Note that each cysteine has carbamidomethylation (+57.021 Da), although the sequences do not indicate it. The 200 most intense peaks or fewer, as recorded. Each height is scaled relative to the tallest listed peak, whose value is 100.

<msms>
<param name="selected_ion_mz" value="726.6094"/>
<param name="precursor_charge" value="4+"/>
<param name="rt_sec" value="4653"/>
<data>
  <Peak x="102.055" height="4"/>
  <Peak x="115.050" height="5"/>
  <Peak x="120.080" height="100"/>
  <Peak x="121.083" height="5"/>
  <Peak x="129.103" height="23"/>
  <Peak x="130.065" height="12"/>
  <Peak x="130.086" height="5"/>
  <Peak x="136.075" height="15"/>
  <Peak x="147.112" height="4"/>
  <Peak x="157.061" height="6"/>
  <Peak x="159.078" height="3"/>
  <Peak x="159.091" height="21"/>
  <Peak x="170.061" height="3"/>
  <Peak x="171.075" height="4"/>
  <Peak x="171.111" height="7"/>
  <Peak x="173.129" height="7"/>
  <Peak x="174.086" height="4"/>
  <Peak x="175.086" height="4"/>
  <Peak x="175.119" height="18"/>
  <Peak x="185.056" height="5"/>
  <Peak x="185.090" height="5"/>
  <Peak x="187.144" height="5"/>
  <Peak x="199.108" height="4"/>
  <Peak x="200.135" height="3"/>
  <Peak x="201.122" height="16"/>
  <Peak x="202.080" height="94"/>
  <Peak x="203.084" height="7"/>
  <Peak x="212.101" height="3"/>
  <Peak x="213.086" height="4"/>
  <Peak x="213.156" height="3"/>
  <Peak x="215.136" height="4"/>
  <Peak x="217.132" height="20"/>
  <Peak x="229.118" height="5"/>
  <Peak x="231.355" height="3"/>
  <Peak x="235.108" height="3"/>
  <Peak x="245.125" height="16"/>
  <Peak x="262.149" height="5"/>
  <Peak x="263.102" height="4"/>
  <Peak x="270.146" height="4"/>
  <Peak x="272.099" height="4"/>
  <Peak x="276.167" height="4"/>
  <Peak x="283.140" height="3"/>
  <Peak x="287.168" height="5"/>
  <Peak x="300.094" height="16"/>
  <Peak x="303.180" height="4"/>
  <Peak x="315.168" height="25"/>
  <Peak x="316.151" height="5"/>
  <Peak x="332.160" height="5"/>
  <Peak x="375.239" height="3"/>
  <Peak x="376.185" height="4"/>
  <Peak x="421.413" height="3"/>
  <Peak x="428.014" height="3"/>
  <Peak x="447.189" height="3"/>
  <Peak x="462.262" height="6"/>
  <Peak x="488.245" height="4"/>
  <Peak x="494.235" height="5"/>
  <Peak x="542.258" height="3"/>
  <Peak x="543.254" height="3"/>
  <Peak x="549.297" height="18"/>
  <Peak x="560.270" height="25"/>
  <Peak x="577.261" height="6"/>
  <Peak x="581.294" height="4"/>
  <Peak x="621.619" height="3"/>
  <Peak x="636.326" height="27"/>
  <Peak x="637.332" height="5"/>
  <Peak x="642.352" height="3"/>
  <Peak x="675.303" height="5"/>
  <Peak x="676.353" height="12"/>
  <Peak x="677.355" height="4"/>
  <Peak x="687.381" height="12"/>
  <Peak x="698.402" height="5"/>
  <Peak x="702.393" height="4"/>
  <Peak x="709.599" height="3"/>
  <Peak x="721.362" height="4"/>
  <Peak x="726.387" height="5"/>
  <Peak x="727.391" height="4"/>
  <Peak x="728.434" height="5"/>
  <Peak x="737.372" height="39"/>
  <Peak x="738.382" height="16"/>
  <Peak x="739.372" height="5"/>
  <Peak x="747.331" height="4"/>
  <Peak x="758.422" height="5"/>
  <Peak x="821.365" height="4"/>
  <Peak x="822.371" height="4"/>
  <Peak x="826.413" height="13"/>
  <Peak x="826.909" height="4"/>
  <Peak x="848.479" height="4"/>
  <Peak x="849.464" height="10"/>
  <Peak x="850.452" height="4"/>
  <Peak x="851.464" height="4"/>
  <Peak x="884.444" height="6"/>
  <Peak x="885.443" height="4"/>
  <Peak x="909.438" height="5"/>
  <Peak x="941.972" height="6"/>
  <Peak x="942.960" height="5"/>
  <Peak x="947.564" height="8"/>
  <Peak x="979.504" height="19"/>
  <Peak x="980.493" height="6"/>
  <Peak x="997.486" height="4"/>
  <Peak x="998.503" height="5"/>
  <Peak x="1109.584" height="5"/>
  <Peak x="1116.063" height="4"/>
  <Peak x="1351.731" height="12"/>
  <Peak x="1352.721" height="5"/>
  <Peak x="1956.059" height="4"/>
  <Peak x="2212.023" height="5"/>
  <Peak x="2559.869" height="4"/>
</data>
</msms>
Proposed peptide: SNIFDPFSLDVW(+15.99)DPFKELTSSSLSR
Est. probability: 70%
Other candidates: another sequence or form (30%)
Assignments: immonium E at 102.06, immonium F at 120.08, immonium F+i at 121.08, immonium W at 159.09, internal-SL-CO at 173.13, a2 at 174.09, y1 at 175.12, b2-NH3 at 185.06, internal-DP-CO at 185.09, internal-LT-CO at 187.14, internal-SL at 201.12, b2 at 202.08, b2+i at 203.08, internal-DP at 213.09, internal-LT at 215.14, internal-LD at 229.12, internal-FS at 235.11, y2-NH3 at 245.13, y2 at 262.15, internal-FD at 263.10, internal-FK at 276.17, a3 at 287.17, b3 at 315.17, internal-SLD at 316.15, internal-PFS at 332.16, y3 at 375.24, internal-IFD at 376.19, internal-DPFS at 447.19, y4 at 462.26, y5 at 549.30, internal-PFSLD at 560.27, b5 at 577.26, y6 at 636.33, y6+i at 637.33, y12^2 at 676.35, y7 at 737.37, y7+i at 738.38, b7 at 821.37, b7+i at 822.37, y14-NH3^2 at 826.41, y14-NH3^2+i at 826.91, y8 at 850.45, y15^2 at 884.44, y16^2 at 941.97, y9 at 979.50, y17^2 at 998.50, y12 at 1351.73

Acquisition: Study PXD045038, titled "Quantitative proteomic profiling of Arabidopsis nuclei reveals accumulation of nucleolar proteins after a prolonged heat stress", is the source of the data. Sample organism: Arabidopsis thaliana. Recorded for this sample: strain: Col-0; material: seedling nuclei; time: 15-day-old seedlings; medium: MS medium with 1% sucrose; extract: nuclear protein extract. Digestion was done with trypsin. Measured on Q Exactive Plus.